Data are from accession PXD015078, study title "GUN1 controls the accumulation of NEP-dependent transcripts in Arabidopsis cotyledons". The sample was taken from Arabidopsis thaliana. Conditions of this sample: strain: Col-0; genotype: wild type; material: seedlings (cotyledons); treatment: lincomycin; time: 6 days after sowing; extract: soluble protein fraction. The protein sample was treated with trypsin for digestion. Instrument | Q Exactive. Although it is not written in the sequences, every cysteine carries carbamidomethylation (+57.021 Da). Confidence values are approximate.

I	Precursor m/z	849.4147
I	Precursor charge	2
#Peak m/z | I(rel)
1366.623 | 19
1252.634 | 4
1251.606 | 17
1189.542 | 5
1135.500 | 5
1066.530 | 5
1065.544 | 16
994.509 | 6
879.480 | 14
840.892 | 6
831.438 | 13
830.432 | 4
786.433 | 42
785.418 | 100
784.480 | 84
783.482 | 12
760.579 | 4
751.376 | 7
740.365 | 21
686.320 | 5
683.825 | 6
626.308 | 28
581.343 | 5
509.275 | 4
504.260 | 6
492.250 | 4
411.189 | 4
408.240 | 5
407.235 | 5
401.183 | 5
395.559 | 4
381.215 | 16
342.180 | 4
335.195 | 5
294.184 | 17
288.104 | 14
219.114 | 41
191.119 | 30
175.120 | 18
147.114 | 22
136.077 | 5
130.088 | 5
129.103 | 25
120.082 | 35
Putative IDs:
1. AFLDGEADKNQQSFK, almost certain
Formula: C74H112N20O26
Calculated mass: 1696.8057 Da
Matched intensity: 50%
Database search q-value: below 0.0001
Protein: Indole-3-acetic acid-amido synthetase GH3.17 (GH3.17, Q9FZ87)
Residues: 47-61
Taxon: Arabidopsis thaliana
Order not shown by the fragments: A1-F2, G5-E6, N10-Q11
What each peak is:
120.08	imm F
129.10	y1-H2O+
130.09	y1-NH3+
147.11	y1+
191.12	a2+
219.11	b2+
294.18	y2+
381.22	y3+
492.25	y4-NH3+
509.28	y4+
626.31	y11++
683.83	y12++
686.32	b7-H2O+
740.37	y13++
751.38	y6+
840.89	precursor-NH3++
879.48	y7+
994.51	y8+
1065.54	y9+
1189.54	b11+
1251.61	y11+
1366.62	y12+